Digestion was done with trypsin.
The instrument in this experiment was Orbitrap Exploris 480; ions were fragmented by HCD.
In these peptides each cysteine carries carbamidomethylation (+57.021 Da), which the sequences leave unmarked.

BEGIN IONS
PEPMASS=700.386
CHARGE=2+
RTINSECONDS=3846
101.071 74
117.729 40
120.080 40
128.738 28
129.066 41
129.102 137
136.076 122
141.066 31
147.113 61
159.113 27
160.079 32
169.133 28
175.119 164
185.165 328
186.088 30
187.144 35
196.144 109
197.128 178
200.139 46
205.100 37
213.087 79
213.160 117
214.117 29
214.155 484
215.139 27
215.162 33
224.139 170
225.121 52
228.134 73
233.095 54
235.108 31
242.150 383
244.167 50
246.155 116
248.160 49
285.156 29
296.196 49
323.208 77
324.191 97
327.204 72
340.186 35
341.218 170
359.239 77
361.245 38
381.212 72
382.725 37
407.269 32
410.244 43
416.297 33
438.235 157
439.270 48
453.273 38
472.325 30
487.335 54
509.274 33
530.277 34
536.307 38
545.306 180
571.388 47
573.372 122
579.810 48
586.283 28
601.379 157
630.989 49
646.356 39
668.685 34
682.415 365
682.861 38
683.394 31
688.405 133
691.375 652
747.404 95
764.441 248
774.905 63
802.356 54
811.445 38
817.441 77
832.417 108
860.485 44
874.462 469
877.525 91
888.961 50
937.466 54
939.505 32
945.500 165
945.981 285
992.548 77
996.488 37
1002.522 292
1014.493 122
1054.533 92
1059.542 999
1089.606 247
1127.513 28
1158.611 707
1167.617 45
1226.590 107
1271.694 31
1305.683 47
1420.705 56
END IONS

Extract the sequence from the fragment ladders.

Precursor m/z 700.386, charge 2+, neutral mass 1398.757 Da.

y fragments, read from the C-terminus, starting with one water and one proton (19.018):
y1 175.119: +156.101 = R
y2 246.155: +71.036 = A
y3 359.239: +113.084 = L/I
y4 472.325: +113.086 = L/I
y5 573.372: +101.047 = T
y6 688.405: +115.033 = D
y7 817.441: +129.036 = E
y8 874.462: +57.021 = G
y9 945.500: +71.038 = A
y10 1002.522: +57.022 = G
y11 1059.542: +57.020 = G
y12 1158.611: +99.069 = V
y13 1271.694: +113.083 = L/I
Step from the final y ion to the whole peptide (MH+): 128.07 = Q

For the b series, read from the N-terminus and start from a proton (1.007):
b2 242.150: +241.143 = possibly L/I + Q
b3 341.218: +99.068 = V

The spectrum matches QLVGGAGEDTILAR, whose calculated mass is 1398.747 Da. The ladders do not distinguish L from I.

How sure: 90%
Annotation:
  101.07 a1
  129.07 int GA
  175.12 y1
  185.17 int LV-CO
  186.09 int GGA
  187.14 int TI-CO
  197.13 int TI-H2O
  213.16 int LV
  214.12 int VGG
  214.16 a2
  215.14 int TI
  224.14 b2-H2O
  225.12 b2-NH3
  242.15 b2
  246.16 y2
  285.16 int VGGA
  323.21 b3-H2O
  324.19 b3-NH3
  327.20 int LVGG
  341.22 b3
  359.24 y3
  381.21 b4-NH3
  438.24 b5-NH3
  472.33 y4
  509.27 b6-NH3
  530.28 y11++
  573.37 y5
  579.81 y12++
  688.41 y6
  691.38 precursor-H2O++
  817.44 y7
  874.46 y8
  945.50 y9
  1002.52 y10
  1059.54 y11
  1158.61 y12
  1271.69 y13